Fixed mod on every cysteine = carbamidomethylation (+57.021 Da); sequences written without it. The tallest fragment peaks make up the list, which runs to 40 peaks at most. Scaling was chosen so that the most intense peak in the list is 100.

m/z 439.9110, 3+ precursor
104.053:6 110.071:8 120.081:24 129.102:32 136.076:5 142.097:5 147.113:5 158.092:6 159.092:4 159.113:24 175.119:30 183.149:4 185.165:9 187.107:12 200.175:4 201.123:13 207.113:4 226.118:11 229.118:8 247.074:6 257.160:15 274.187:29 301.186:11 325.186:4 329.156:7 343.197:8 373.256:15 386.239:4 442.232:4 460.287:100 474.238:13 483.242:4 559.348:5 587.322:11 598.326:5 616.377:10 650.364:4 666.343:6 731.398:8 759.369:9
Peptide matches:
1. KVDMLDGVSVVR (prob. 99%)
Formula: C56H100N16O18S
Mass error: -0.8 ppm
Intensity explained: 67%
Backbone bonds with an ion: 9 of 11
Measured neutral mass: 1316.711 Da
Residues whose order the peaks leave open: K1-D3
Peak assignments: 104.053 is imm. M | 158.092 is y(1)-NH3 | 159.113 is VS-CO internal | 175.119 is y(1) | 187.107 is VS internal | 200.175 is a(2) | 201.123 is LD-CO internal | 229.118 is LD internal | 247.074 is DM internal | 257.160 is y(2)-NH3 | 274.187 is y(2) | 325.186 is b(3)-H2O | 343.197 is b(3) | 373.256 is y(3) | 460.287 is y(4) | 474.238 is b(4) | 587.322 is b(5) | 616.377 is y(6) | 731.398 is y(7) | 759.369 is b(7)

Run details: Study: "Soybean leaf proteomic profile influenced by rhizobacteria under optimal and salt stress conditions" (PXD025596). Sampled organism(s): Glycine max. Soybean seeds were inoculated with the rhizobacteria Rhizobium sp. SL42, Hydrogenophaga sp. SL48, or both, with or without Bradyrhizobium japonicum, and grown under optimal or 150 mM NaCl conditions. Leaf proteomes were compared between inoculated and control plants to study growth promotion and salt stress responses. Sample details: material: leaf; setting: growth chamber, vermiculite; time: 28 days after planting. Proteolysis: trypsin. Mass spectrometer: Q Exactive HF.